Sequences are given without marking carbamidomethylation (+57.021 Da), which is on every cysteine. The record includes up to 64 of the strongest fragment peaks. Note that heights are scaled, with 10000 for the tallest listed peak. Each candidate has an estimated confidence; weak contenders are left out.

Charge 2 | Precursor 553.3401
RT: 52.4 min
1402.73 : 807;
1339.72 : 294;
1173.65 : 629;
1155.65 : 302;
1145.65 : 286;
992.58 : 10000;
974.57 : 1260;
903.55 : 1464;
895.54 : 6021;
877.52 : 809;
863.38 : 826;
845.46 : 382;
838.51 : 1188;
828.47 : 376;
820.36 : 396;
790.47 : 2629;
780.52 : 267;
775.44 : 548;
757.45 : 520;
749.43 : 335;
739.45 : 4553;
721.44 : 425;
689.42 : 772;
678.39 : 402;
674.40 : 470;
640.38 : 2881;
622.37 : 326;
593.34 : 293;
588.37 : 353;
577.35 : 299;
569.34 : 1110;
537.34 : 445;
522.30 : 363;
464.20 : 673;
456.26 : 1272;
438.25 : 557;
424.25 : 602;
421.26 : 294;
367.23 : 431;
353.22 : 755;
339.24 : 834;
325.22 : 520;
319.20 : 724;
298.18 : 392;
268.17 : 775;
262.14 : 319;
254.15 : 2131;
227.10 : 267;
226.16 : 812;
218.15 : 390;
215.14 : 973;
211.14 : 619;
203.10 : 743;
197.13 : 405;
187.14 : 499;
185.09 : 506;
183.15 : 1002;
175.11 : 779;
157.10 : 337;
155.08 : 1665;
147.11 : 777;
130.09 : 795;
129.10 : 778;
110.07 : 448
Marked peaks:
992.58	y10+
895.54	y9+
739.45	y7+
640.38	y6+
254.15	internal PGV
155.08	internal PG
456.26	y4+
974.57	y10-H2O+
838.51	y8+
569.34	y5+
183.15	a2+
339.24	a4+
877.52	y9-H2O+
130.09	y1-NH3+
129.10	y1-H2O+
147.11	y1+
268.17	b3+
353.22	internal PGVV
319.20	y3+
211.14	b2+
424.25	internal PGVVA
438.25	y4-H2O+
110.07	imm H
537.34	b6+
367.23	b4+
721.44	y7-H2O+
218.15	y2+
157.10	internal GV
622.37	y6-H2O+
421.26	internal VALH
Suggested sequence: LPGVVALHTAK (secure)
Formula: C51H88N14O13
Monoisotopic mass: 1104.6655 Da
Precursor error: +0.1 ppm
Bond coverage: 10 of 10
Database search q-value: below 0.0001
Neutral mass: 1104.666 Da
Order taken from the database: none
Apparently also in the isolation window: TTITTTQVLK [z=2] - b2+ 203.10, y5+ 588.37, y6+ 689.42, y7+ 790.47, y8+ 903.55

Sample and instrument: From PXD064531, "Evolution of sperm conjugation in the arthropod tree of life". Sample conditions: organism: Cuerna striata; material: spermatostyles (pooled from several males); extract: SDS-PAGE gel slice, in-gel tryptic digest; fraction: gel slice 2. The digestion used trypsin. Acquisition instrument: Orbitrap Fusion Lumos.